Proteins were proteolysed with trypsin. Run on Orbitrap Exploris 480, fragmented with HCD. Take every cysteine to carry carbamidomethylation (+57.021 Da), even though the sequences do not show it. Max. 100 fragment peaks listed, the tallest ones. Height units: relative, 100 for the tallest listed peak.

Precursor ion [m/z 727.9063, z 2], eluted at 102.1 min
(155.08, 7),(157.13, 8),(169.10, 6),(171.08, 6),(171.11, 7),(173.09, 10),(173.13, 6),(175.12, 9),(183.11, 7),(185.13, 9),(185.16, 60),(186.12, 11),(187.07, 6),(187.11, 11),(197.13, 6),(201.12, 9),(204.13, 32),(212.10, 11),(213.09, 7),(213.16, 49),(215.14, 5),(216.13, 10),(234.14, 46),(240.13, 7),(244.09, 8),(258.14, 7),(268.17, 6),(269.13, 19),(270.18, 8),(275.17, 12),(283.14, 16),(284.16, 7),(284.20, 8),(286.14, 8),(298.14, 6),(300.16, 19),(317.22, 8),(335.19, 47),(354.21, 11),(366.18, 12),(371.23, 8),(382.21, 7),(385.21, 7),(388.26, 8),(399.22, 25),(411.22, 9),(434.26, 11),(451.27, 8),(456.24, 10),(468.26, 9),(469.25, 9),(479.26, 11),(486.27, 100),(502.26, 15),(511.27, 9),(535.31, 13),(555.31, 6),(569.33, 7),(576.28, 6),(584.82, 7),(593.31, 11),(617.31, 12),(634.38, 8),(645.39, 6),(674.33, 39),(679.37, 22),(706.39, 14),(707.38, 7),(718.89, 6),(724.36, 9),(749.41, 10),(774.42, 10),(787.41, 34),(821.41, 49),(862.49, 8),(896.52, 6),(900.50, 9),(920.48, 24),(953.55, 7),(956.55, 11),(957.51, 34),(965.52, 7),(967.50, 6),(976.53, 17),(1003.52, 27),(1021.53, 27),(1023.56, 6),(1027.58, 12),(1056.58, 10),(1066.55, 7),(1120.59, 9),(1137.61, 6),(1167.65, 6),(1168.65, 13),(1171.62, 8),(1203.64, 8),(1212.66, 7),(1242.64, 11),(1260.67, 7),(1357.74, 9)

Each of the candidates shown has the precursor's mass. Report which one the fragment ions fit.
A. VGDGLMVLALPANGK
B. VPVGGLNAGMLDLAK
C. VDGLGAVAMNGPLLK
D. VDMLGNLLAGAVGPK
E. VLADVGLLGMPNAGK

The answer is E, VLADVGLLGMPNAGK.

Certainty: near certain
Explained peaks: 204.13 y2; 275.17 y3; 486.27 y5; 617.31 y6; 674.33 y7; 787.41 y8; 900.50 y9; 957.51 y10; 479.26 y10^2; 1056.58 y11; 1171.62 y12; 1242.64 y13; 213.16 b2; 284.20 b3; 399.22 b4; 555.31 b6; 186.12 y2-H2O; 187.11 y2-NH3; 258.14 y3-NH3; 469.25 y5-NH3; 185.16 a2; 371.23 a4; 718.89 precursor-H2O^2; 270.18 internal VGL; 283.14 internal PNA; 286.14 internal ADV; 300.16 internal LAD; 385.21 internal DVGL